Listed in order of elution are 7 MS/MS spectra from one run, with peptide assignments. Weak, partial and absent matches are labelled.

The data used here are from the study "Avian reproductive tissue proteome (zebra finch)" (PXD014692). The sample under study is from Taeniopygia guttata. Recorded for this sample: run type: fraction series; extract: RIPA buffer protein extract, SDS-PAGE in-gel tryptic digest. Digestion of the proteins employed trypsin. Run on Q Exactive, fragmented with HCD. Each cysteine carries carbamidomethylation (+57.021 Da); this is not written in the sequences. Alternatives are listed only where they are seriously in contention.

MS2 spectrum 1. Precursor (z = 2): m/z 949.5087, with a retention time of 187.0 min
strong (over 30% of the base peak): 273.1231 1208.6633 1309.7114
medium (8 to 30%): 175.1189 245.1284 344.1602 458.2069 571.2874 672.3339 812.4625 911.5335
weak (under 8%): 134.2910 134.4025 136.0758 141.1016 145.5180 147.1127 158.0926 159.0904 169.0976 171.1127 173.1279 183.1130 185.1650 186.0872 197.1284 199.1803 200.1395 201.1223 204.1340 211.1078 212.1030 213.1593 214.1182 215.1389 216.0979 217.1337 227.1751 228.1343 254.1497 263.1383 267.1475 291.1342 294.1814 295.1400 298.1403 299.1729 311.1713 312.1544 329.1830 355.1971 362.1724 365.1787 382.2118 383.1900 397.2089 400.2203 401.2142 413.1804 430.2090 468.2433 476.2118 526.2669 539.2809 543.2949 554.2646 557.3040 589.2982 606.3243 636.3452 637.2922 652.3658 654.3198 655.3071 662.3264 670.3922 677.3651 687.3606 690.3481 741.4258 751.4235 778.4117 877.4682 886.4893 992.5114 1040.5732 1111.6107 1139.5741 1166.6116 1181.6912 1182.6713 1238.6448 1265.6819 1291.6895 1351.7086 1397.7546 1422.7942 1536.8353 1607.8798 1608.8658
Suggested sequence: [+42.0106]-TFANITPAEVAALVGPER 80%
Precursor neutral mass: 1897.003 Da
Fragment assignments: [(141.1016, "int PA-CO"), (158.0926, "y1-NH3"), (169.0976, "int PA"), (171.1127, "int VA"), (175.1189, "y1"), (185.1650, "int LV-CO"), (186.0872, "int AN"), (197.1284, "int IT-H2O"), (200.1395, "int NI-CO"), (213.1593, "int LV"), (215.1389, "int IT"), (228.1343, "int NI"), (254.1497, "int VGP"), (263.1383, "a2"), (273.1231, "b2-H2O"), (291.1342, "b2"), (298.1403, "int PAE"), (299.1729, "int ANI"), (311.1713, "int NIT-H2O"), (329.1830, "int NIT"), (344.1602, "b3-H2O"), (362.1724, "b3"), (383.1900, "int VGPE"), (397.2089, "int PAEV"), (400.2203, "int ANIT"), (401.2142, "y3"), (458.2069, "b4-H2O"), (468.2433, "int PAEVA"), (476.2118, "b4"), (539.2809, "int PAEVAA"), (557.3040, "y5"), (571.2874, "b5-H2O"), (589.2982, "b5"), (670.3922, "y6"), (672.3339, "b6-H2O"), (690.3481, "b6"), (741.4258, "y7"), (812.4625, "y8"), (911.5335, "y9"), (1040.5732, "y10"), (1111.6107, "y11"), (1139.5741, "b11-H2O"), (1208.6633, "y12"), (1291.6895, "y13-H2O"), (1309.7114, "y13"), (1422.7942, "y14"), (1536.8353, "y15"), (1607.8798, "y16")]

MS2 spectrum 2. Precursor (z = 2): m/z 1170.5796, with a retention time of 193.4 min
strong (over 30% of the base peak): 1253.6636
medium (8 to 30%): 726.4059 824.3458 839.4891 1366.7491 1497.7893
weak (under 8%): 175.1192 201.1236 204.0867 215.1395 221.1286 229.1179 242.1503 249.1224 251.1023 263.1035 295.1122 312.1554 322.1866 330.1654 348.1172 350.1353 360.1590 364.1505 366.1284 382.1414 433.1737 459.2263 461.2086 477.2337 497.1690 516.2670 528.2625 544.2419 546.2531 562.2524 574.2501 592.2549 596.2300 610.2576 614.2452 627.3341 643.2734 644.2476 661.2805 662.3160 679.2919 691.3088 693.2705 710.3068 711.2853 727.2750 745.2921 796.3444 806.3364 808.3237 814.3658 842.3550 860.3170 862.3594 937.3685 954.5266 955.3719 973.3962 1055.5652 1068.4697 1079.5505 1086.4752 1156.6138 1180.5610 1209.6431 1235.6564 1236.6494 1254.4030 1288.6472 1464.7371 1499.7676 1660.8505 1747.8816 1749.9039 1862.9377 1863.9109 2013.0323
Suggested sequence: DLTFDSYMIPTTDLPLGHFR selected as M+1 99%
Theoretical neutral mass: 2338.1304 Da
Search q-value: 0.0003
Precursor neutral mass: 2339.145 Da (M+1 peak)
Fragment assignments: [(175.1192, "y1"), (201.1236, "a2"), (215.1395, "int LT"), (221.1286, "int TF-CO"), (229.1179, "b2"), (249.1224, "int TF"), (251.1023, "int SY"), (263.1035, "int FD"), (295.1122, "int YM"), (312.1554, "b3-H2O"), (322.1866, "y2"), (330.1654, "b3"), (348.1172, "int DSY-H2O"), (350.1353, "int FDS"), (364.1505, "int TFD"), (366.1284, "int DSY"), (382.1414, "int SYM"), (459.2263, "b4-H2O"), (477.2337, "b4"), (497.1690, "int DSYM"), (516.2670, "y4"), (528.2625, "int PTTDL"), (574.2501, "b5-H2O"), (592.2549, "b5"), (627.3341, "y11 2+"), (661.2805, "b6-H2O"), (679.2919, "b6"), (726.4059, "y6"), (814.3658, "a7"), (824.3458, "b7-H2O"), (839.4891, "y7"), (842.3550, "b7"), (973.3962, "b8"), (1055.5652, "y9"), (1068.4697, "b9-H2O"), (1086.4752, "b9"), (1156.6138, "y10"), (1235.6564, "y11-H2O"), (1236.6494, "y11-H2O isotope"), (1253.6636, "y11"), (1366.7491, "y12"), (1497.7893, "y13"), (1660.8505, "y14"), (1747.8816, "y15")]

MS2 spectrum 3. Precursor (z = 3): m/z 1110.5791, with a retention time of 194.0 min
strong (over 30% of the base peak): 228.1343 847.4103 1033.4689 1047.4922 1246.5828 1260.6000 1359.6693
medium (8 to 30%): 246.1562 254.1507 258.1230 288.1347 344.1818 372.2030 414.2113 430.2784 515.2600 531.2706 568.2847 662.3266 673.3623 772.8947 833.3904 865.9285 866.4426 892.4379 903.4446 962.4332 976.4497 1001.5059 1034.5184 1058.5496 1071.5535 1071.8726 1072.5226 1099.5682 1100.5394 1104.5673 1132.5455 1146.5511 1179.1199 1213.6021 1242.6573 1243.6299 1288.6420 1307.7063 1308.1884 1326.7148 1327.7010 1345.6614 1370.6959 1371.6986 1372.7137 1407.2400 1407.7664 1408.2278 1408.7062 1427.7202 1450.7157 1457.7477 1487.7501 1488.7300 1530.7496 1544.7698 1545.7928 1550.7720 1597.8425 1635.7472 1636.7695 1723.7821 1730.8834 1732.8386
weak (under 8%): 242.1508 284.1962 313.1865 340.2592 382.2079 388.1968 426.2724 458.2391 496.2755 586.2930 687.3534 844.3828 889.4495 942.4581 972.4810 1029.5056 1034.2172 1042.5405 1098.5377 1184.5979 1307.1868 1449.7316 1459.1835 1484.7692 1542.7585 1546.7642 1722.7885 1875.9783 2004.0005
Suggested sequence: VQWTAEEKQLITGLW[+15.9949]GKVNVAECGGEALAR 35%
Precursor neutral mass: 3328.715 Da
Fragment assignments: [(228.1343, "b2"), (246.1562, "y2"), (313.1865, "int VNV"), (388.1968, "int W[+15.9949]GK"), (414.2113, "b3"), (430.2784, "y4"), (515.2600, "b4"), (568.2847, "b5-H2O"), (586.2930, "b5"), (673.3623, "y7"), (833.3904, "y8"), (844.3828, "b7"), (962.4332, "y9"), (972.4810, "b8"), (1033.4689, "y10"), (1099.5682, "b19 2+"), (1100.5394, "b9"), (1104.5673, "p-H2O 3+"), (1132.5455, "y11"), (1213.6021, "b10"), (1246.5828, "y12"), (1308.1884, "y24 2+"), (1326.7148, "b11"), (1345.6614, "y13"), (1372.7137, "y25 2+"), (1408.2278, "y26 2+"), (1449.7316, "y27-H2O 2+"), (1450.7157, "b26 2+"), (1484.7692, "b13"), (1530.7496, "y15"), (1542.7585, "b28 2+"), (1597.8425, "b14"), (1732.8386, "y16"), (2004.0005, "y19")]

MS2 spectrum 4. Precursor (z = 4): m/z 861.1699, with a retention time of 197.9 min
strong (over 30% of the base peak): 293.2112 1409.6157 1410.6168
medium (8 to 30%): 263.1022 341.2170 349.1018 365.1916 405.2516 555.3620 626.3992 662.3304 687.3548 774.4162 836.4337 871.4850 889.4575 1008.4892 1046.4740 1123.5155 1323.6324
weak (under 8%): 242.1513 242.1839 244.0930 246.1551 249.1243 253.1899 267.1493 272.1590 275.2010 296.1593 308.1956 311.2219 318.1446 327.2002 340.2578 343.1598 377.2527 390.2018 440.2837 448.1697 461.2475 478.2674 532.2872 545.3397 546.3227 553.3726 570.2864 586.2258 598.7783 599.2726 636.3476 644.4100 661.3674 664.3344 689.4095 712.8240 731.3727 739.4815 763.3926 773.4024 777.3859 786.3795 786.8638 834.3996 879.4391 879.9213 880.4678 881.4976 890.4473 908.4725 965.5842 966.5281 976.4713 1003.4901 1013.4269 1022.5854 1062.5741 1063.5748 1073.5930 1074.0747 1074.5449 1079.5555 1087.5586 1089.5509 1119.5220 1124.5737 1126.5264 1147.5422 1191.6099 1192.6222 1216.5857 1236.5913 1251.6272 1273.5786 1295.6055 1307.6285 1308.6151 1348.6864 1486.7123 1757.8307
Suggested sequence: INHVFN[+0.9840]HFADVEFLSALYSLDGDCRPYLK 80%
Precursor neutral mass: 3440.650 Da
Fragment assignments: [(242.1839, "y2-H2O"), (365.1916, "b3"), (598.7783, "b10 2+"), (662.3304, "y11 2+"), (712.8240, "b12 2+"), (786.3795, "b13 2+"), (834.3996, "b14-NH3 2+"), (836.4337, "y6"), (879.4391, "y15 2+"), (1008.4892, "y8"), (1123.5155, "y9"), (1216.5857, "y21 2+"), (1236.5913, "y10"), (1295.6055, "b11"), (1323.6324, "y11"), (1486.7123, "y12"), (1757.8307, "y15")]

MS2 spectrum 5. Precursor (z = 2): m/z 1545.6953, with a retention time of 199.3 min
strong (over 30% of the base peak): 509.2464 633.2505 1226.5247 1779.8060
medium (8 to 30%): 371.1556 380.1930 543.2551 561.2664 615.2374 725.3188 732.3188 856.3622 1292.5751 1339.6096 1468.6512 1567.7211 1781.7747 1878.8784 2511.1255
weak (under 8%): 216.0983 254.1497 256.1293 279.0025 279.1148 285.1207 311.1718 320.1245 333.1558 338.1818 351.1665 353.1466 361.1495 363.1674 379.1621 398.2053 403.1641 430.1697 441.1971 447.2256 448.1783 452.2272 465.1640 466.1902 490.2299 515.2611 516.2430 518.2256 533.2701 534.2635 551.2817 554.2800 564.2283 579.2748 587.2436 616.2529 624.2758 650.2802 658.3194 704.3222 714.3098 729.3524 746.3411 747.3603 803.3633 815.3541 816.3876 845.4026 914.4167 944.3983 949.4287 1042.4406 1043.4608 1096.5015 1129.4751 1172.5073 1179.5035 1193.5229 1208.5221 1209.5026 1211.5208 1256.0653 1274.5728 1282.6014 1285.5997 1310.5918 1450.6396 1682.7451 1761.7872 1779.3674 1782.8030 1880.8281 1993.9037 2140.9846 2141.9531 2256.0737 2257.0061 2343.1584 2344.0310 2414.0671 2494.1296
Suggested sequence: AGSYSLPASDFDVPDVELPSWMTN[+0.9840]GNYR selected as M+1 90%
Theoretical neutral mass: 3088.3760 Da
Precursor neutral mass: 3089.376 Da (M+1 peak)
Fragment assignments: [(216.0983, "b3"), (256.1293, "int PAS"), (338.1818, "y2"), (351.1665, "a4"), (361.1495, "b4-H2O"), (371.1556, "int PASD"), (379.1621, "b4"), (441.1971, "int PDVE"), (448.1783, "b5-H2O"), (452.2272, "y3"), (465.1640, "int SDFD"), (466.1902, "b5"), (509.2464, "y4"), (518.2256, "int PASDF"), (551.2817, "a6"), (554.2800, "int PDVEL"), (561.2664, "b6-H2O"), (579.2748, "b6"), (624.2758, "y5"), (633.2505, "int PASDFD"), (658.3194, "b7-H2O"), (725.3188, "y6"), (729.3524, "b8-H2O"), (747.3603, "b8"), (816.3876, "b9-H2O"), (856.3622, "y7"), (949.4287, "b10"), (1042.4406, "y8"), (1096.5015, "b11"), (1129.4751, "y9"), (1193.5229, "b12-H2O"), (1208.5221, "y10-H2O"), (1209.5026, "y10-NH3"), (1211.5208, "b12"), (1226.5247, "y10"), (1256.0653, "y22 2+"), (1282.6014, "a13"), (1292.5751, "b13-H2O"), (1310.5918, "b13"), (1339.6096, "y11"), (1450.6396, "y12-H2O"), (1468.6512, "y12"), (1567.7211, "y13"), (1682.7451, "y14"), (1761.7872, "y15-H2O"), (1779.8060, "y15"), (1878.8784, "y16"), (1993.9037, "y17"), (2140.9846, "y18"), (2414.0671, "y21"), (2511.1255, "y22")]

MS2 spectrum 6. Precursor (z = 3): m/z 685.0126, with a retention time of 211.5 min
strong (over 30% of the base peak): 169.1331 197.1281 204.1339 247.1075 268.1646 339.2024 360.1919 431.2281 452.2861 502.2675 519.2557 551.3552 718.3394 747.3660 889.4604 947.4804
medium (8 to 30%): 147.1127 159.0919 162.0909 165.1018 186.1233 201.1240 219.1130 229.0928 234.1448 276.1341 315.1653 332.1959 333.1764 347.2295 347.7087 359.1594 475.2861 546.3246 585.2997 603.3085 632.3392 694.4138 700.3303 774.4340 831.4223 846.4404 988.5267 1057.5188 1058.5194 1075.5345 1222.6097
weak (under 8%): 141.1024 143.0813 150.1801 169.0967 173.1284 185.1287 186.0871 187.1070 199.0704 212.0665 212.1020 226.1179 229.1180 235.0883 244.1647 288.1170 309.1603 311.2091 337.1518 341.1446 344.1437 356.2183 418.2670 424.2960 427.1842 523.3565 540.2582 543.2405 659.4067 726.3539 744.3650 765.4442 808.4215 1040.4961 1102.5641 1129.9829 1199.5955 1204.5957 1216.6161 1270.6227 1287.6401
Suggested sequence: [+26.0157]-YGIAATDIFQTVDLWEGK 90%
Theoretical neutral mass: 2052.0204 Da
Error: -2.2 ppm
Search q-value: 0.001
Precursor neutral mass: 2052.016 Da
Fragment assignments: [(143.0813, "int AA"), (147.1127, "y1"), (159.0919, "immonium W"), (162.0909, "a1"), (173.1284, "int TV-CO"), (185.1287, "int IA"), (186.1233, "y2-H2O"), (187.1070, "y2-NH3"), (201.1240, "int TV"), (204.1339, "y2"), (219.1130, "a2"), (229.1180, "int DI"), (247.1075, "b2"), (276.1341, "int FQ"), (288.1170, "int ATD"), (315.1653, "y3-H2O"), (332.1959, "a3"), (333.1764, "y3"), (360.1919, "b3"), (431.2281, "b4"), (502.2675, "b5"), (519.2557, "y4"), (585.2997, "b6-H2O"), (603.3085, "b6"), (632.3392, "y5"), (700.3303, "b7-H2O"), (718.3394, "b7"), (747.3660, "y6"), (831.4223, "b8"), (846.4404, "y7"), (947.4804, "y8"), (1058.5194, "y9-NH3"), (1075.5345, "y9"), (1204.5957, "y10-H2O"), (1222.6097, "y10")]

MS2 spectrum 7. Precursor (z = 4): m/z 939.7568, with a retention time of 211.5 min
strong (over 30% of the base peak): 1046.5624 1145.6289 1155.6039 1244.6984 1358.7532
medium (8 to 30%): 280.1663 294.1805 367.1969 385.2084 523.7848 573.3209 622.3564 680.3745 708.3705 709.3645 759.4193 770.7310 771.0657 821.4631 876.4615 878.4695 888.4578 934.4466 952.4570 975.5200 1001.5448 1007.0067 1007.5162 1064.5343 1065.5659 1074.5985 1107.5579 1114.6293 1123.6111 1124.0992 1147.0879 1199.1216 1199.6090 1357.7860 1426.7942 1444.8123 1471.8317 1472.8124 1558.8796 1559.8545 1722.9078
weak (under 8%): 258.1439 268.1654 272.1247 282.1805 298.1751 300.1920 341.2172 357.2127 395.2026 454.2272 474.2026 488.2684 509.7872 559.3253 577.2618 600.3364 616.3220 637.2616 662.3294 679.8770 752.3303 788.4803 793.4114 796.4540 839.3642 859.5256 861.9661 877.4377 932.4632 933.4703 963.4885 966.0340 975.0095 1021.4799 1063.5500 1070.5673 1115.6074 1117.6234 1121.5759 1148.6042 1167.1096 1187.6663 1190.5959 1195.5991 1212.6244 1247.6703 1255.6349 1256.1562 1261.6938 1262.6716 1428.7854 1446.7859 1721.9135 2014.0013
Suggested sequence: AVSEALHLGPAVVISPSLSGM[+15.9949]YSLPFLLEHSQLFK selected as M+2 99%
Theoretical neutral mass: 3752.9852 Da
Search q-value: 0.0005
Precursor neutral mass: 3754.998 Da (M+2 peak)
Fragment assignments: [(258.1439, "b3"), (268.1654, "y4 2+"), (272.1247, "int SPS"), (280.1663, "int ISP-H2O"), (282.1805, "int VIS-H2O"), (294.1805, "y2"), (298.1751, "int ISP"), (300.1920, "int VIS"), (385.2084, "int ISPS"), (488.2684, "b10 2+"), (523.7848, "b11 2+"), (573.3209, "b12 2+"), (600.3364, "int PFLLE"), (622.3564, "y5"), (679.8770, "y11 2+"), (680.3745, "a7"), (708.3705, "b7"), (709.3645, "y18 3+"), (759.4193, "y6"), (770.7310, "y20 3+"), (771.0657, "y20 3+ isotope"), (821.4631, "b8"), (878.4695, "b9"), (888.4578, "y7"), (963.4885, "y16 2+"), (975.0095, "y17-CH4SO 2+"), (975.5200, "b10"), (1001.5448, "y8"), (1007.0067, "y17 2+"), (1007.5162, "y17 2+ isotope"), (1046.5624, "b11"), (1063.5500, "y18 2+"), (1114.6293, "y9"), (1145.6289, "b12"), (1147.0879, "y20-NH3 2+"), (1155.6039, "y20 2+"), (1167.1096, "y21-CH4SO 2+"), (1190.5959, "y21-NH3 2+"), (1199.1216, "y21 2+"), (1244.6984, "b13"), (1255.6349, "y22 2+"), (1261.6938, "y10"), (1357.7860, "b14"), (1358.7532, "y11"), (1426.7942, "b15-H2O"), (1444.8123, "b15"), (1471.8317, "y12"), (1558.8796, "y13"), (1721.9135, "y14"), (1722.9078, "y14 isotope")]